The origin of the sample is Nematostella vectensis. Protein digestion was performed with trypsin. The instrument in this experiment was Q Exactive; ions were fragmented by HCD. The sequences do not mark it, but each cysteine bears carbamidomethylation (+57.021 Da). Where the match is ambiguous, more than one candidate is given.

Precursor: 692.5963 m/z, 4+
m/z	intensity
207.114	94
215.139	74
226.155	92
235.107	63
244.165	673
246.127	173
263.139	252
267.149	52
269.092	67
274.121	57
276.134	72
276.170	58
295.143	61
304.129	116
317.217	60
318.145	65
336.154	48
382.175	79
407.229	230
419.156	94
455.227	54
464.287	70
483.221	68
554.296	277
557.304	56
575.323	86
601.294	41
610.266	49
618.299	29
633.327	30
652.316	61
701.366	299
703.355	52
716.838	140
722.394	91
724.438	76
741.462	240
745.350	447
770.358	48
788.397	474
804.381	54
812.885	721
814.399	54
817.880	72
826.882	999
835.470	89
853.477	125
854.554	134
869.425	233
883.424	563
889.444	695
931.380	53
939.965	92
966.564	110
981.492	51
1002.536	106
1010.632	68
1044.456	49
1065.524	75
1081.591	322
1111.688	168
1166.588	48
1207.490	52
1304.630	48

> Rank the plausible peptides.
LGFKEFLDDTHEGYIITSFFYPK (prob. 99%)

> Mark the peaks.
244.165  y2
407.229  y3
554.296  y4
701.366  y5
788.397  y6
889.444  y7
1002.536  y8
575.323  b5
835.470  b7
1065.524  b9
652.316  b11++
716.838  b12++
745.350  b13++
826.882  b14++
883.424  b15++
939.965  b16++
226.155  y2-H2O
557.304  b5-H2O
817.880  b14-H2O++
981.492  b17-H2O++
207.114  int(SF-CO)
215.139  int(IT)
235.107  int(SF)
267.149  int(FF-CO)
276.170  int(FK)
295.143  int(FF)
318.145  int(TSF-H2O)
336.154  int(TSF)
382.175  int(SFF)
483.221  int(TSFF)

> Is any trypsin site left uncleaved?
1 found, after K4.

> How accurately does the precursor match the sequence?
From the calculated m/z, 692.5968, an error of -0.7 ppm follows.

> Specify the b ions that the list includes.
b5, b7, b9, b11, b12, b13, b14, b15 and b16.